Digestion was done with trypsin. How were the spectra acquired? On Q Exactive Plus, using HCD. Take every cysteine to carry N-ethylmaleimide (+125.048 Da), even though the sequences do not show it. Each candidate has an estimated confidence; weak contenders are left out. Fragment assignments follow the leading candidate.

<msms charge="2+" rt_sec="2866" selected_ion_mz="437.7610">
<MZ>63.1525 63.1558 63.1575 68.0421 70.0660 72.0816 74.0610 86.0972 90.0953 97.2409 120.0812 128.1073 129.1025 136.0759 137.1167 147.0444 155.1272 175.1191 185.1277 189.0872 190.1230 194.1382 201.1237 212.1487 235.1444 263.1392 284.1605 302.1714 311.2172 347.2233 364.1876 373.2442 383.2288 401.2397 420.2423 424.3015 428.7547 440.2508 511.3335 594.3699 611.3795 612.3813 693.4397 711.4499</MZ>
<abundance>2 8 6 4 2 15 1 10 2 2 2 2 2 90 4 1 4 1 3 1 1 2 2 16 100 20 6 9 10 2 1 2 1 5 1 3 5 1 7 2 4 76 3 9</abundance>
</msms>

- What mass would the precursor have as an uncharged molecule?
  It is 873.507 Da, since (m/z − 1.00728) × 2 gives that value.

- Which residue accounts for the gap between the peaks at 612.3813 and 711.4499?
  The distance between the peaks is 99.0686, which fits the residue mass of valine (V), 99.0684.

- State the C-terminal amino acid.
  Lysine (K).

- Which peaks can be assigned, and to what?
  y1 155.13, y2 212.15, y3 311.22, y4 424.30, y5 511.33, y6 612.38, y7 711.45, b2 263.14, b3 364.19, y1-H2O 137.12, y2-H2O 194.14, y6-H2O 594.37, y7-H2O 693.44, y7-H2O²⁺ 347.22, a2 235.14, p-H2O²⁺ 428.75, TS internal 189.09, VT internal 201.12, TSL-H2O internal 284.16, TSL internal 302.17, VTSL internal 401.24, imm V 72.08, imm T 74.06, imm L/I 86.10, imm Y 136.08

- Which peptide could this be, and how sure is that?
  YVTSLVGK[Label:13C(6)15N(2)]
Probability: 99%

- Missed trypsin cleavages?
  Zero missed sites.

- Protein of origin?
  Replication protein A 70 kDa DNA-binding subunit (RPA1, Q24492), residues 82 to 89.